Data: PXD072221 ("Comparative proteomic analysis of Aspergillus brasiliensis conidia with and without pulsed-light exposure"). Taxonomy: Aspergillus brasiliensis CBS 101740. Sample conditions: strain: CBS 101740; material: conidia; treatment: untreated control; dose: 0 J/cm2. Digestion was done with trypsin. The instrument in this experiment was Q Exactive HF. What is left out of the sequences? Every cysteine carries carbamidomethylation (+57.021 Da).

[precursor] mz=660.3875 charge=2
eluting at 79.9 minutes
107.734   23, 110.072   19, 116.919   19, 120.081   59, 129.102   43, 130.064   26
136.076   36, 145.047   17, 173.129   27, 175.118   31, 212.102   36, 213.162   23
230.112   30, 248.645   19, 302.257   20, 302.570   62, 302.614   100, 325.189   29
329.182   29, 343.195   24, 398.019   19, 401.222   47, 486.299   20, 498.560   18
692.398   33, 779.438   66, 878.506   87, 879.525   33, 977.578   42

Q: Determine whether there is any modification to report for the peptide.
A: None to report.

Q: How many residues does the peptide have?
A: Peptide length = 13 residues.

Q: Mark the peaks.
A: 878.51 (y8), 779.44 (y7), 120.08 (imm F), 977.58 (y9), 212.10 (b3-H2O), 692.40 (y6), 175.12 (y1), 230.11 (b3), 325.19 (b4-H2O), 343.20 (b4)

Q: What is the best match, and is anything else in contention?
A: AASLVVSALSFVR
Confidence: near certain, 99%

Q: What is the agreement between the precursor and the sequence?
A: Taking 660.3877 as the calculated m/z, the error equals -0.3 ppm.

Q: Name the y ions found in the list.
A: y1, y6, y7, y8 and y9.

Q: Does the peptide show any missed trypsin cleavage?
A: Zero missed sites.